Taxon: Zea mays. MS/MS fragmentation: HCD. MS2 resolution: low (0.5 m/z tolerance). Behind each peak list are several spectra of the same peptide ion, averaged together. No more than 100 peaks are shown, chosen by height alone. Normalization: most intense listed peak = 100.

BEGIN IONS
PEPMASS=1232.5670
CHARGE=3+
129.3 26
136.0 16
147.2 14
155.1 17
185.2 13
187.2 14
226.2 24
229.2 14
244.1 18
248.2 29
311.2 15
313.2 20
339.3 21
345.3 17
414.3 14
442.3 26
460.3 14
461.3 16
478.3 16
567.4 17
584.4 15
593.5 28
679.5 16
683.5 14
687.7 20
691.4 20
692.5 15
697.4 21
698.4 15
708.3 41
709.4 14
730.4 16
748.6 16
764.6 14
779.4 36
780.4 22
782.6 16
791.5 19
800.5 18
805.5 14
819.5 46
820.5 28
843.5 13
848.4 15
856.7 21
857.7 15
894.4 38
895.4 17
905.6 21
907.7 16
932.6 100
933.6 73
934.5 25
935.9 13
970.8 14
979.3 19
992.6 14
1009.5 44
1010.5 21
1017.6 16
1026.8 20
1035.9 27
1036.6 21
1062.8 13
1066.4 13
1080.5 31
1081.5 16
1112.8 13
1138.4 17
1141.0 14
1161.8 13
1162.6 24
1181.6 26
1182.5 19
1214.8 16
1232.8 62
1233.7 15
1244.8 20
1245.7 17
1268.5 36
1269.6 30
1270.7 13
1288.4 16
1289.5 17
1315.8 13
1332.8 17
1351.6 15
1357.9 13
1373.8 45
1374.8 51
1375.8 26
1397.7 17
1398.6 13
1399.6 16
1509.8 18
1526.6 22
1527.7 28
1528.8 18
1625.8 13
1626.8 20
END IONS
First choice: LAQLQHQLPTN(+0.98)EPGALMNLVEESTADDADDDDTK (confidence 70%); alternatively LAQLQHQ(+0.98)LPTNEPGALMNLVEESTADDADDDDTK (confidence 15%); alternatively LAQLQ(+0.98)HQLPTNEPGALMNLVEESTADDADDDDTK (confidence 10%)
The peaks do not settle the modification site.
Peaks accounted for, assuming the first:
y1 147.2
b2 185.2
y2 248.2
y3-H2O 345.3
y4-H2O 460.3
y4-NH3 461.3
y4 478.3
y5 593.5
b6 691.4
y6 708.3
y6 M+1 709.4
y7 779.4
y7 M+1 780.4
a7 or b15-H2O++ 791.5
b15++ 800.5
b7 819.5
b7 M+1 820.5
y8 894.4
y8 M+1 895.4
b8 932.6
b8 M+1 933.6
y18++ 992.6
y9 1009.5
y9 M+1 1010.5
y10 1080.5
y10 M+1 1081.5
y22++ 1161.8
y11 1181.6
y11 M+1 1182.5
b22++ 1214.8
y12 1268.5
y12 M+1 1269.6
y26-H2O++ 1373.8
b12 1374.8
b12 M+1 1375.8
y13 1397.7
y13 M+1 1398.6
y14 1526.6
y15 1625.8